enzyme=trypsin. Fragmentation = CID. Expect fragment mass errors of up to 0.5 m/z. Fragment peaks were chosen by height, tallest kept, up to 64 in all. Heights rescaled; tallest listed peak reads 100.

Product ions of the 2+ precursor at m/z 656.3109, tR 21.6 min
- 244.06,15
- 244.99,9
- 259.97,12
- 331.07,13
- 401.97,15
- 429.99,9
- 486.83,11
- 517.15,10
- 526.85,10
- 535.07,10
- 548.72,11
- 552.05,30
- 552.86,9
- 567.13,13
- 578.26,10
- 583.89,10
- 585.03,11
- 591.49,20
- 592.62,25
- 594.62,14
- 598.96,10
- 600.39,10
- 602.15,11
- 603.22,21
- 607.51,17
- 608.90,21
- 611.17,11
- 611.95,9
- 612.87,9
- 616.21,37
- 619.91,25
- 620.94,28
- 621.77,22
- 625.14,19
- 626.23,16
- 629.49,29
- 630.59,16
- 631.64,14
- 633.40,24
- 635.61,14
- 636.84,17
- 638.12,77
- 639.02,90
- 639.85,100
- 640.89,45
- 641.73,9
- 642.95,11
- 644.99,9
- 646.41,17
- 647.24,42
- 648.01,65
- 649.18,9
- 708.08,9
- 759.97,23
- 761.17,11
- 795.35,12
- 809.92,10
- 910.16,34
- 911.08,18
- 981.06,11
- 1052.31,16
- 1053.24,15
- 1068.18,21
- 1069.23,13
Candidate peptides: {"VC[Carbamidomethyl]AAN[Deamidated]SRPPNPQ": "98%"}
PTMs: carbamidomethylation on C2 and deamidation on N5 | Elemental formula: C53H86N18O19S | Calculated mass: 1310.6037 Da | Error: +2.7 ppm | Intensity explained: 29% | Bond coverage: 7 of 11 | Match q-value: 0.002 | Neutral mass: 1310.607 Da | Residues whose order the peaks leave open: V1-C2, P8-N10, P11-Q12
Peak identities:
* 244.06 = y2 +PQ
* 552.05 = y5 +PPN
* 708.08 = y6 +R
* 795.35 = y7 +S
* 910.16 = y8 +N[Deamidated]
* 981.06 = y9 +A
* 1052.31 = y10 +A
* 259.97 = b2 +VC[Carbamidomethyl]
* 331.07 = b3 +A
* 401.97 = b4 +A
* 517.15 = b5 +N[Deamidated]
* 759.97 = b7 +SR
* 1068.18 = b10 +PPN
* 647.24 = p-H2O(2+)
* 648.01 = p-NH3(2+)
* 552.86 = y5 M+1
* 761.17 = b7 M+1
* 911.08 = y8 M+1
* 1069.23 = b10 M+1